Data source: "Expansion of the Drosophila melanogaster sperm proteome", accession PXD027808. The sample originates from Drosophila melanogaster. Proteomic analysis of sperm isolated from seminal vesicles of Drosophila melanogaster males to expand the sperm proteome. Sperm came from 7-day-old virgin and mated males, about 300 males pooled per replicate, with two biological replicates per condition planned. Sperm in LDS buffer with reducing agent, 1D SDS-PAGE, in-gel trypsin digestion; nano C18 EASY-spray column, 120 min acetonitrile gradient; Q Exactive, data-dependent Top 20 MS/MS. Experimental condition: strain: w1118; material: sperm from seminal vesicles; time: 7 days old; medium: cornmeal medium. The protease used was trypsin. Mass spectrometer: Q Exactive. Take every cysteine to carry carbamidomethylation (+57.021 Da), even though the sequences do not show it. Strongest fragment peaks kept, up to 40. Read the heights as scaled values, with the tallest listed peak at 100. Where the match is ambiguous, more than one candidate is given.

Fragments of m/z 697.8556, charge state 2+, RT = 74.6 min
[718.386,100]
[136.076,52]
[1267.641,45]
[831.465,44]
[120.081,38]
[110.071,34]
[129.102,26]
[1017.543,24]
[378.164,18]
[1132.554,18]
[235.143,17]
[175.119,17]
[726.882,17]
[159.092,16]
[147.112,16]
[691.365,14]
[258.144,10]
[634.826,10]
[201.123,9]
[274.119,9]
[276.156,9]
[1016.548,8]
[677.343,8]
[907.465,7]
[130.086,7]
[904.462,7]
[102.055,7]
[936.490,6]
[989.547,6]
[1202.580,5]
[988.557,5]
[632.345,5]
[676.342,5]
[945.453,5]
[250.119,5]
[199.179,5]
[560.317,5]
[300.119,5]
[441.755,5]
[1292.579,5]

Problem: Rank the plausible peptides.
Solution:
#1 VYDWISAASNIR (99%)

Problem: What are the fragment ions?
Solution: y1 at 175.119, y5 at 560.317, y7 at 718.386, y8 at 831.465, y9 at 1017.543, y10 at 1132.554, b3 at 378.164, b5 at 677.343, b11-18 at 1202.580, a2 at 235.143, internal IS at 201.123, immonium Y at 136.076, immonium W at 159.092

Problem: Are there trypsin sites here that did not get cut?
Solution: No.

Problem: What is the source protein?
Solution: Glycerol-3-phosphate dehydrogenase (Gpo3, Q8MR87), residues 174 to 185.

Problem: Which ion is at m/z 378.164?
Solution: You are looking at b3 at m/z 378.164, which corresponds to the first 3 residues (VYD), charge 1+.